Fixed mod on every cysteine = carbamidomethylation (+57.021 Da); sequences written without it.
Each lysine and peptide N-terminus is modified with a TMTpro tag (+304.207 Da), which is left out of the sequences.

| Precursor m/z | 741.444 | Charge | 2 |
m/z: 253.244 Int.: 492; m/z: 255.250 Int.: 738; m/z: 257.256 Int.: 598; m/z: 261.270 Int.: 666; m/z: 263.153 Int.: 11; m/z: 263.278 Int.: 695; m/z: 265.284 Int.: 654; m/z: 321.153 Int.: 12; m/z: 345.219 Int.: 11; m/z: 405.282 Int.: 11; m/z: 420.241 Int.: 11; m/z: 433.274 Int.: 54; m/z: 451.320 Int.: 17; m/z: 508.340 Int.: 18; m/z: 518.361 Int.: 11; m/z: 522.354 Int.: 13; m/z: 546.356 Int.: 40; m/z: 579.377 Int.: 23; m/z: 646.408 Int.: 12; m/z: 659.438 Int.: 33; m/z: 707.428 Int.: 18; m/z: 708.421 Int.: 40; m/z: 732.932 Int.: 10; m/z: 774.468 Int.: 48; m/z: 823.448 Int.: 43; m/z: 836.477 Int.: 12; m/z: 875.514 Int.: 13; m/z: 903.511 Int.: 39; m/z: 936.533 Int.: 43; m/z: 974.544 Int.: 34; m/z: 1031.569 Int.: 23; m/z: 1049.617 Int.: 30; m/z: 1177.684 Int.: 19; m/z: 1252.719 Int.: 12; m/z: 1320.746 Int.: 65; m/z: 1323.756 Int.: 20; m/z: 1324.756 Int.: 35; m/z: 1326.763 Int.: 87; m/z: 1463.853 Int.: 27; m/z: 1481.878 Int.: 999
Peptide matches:
  QILDEAGK [high]
Modifications: only the fixed ones
Intensity explained: 27%
Cleavages seen: 7 of 7
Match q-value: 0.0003
Observed mass: 1480.873 Da
Order not shown by the fragments: none
Ions assigned: a1 at 405.282 | b1 at 433.274 | y1 at 451.320 | y2 at 508.340 | a2 at 518.361 | b2 at 546.356 | y3 at 579.377 | b3 at 659.438 | y4 at 708.421 | precursor-NH3++ at 732.932 | b4 at 774.468 | y5 at 823.448 | a5 at 875.514 | b5 at 903.511 | y6 at 936.533 | b6 at 974.544 | b7 at 1031.569 | y7 at 1049.617 | precursor at 1481.878

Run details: The sample under study is from Cricetulus griseus. Sample details: run type: fraction series; strain: CHO-K1 GS; material: cells; extract: tryptic peptides, high pH reversed-phase fraction; fraction: fraction 2. Enzymatic digestion was performed using trypsin. Instrument = timsTOF Pro.